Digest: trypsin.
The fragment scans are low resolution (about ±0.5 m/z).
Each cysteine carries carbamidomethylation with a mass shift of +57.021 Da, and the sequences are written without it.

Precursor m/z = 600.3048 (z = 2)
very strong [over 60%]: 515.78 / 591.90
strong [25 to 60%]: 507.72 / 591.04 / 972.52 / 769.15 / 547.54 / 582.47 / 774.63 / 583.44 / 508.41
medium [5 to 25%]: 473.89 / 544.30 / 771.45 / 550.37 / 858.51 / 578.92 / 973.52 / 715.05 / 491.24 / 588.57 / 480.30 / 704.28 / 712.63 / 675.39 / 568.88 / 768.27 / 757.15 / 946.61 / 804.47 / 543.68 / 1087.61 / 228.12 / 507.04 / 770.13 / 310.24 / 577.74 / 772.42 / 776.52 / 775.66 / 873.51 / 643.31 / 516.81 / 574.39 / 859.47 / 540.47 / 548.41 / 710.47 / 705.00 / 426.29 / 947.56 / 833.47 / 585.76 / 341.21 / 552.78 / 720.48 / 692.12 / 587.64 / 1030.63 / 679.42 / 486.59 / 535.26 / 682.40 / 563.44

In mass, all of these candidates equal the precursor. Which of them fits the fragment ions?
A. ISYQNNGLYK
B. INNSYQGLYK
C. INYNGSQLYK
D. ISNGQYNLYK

B. Count the b and y ions that match: 4 for A, 10 for B, 5 for C and 2 for D.

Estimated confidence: 0.99
Fragment ions:
228.12	b2
310.24	y2
480.30	y4
574.39	b5-H2O
591.04	prec-H2O(2+)
720.48	b6
771.45	y6
772.42	y6 iso1
858.51	y7
859.47	y7 iso1
873.51	b8-NH3
972.52	y8
973.52	y8 iso1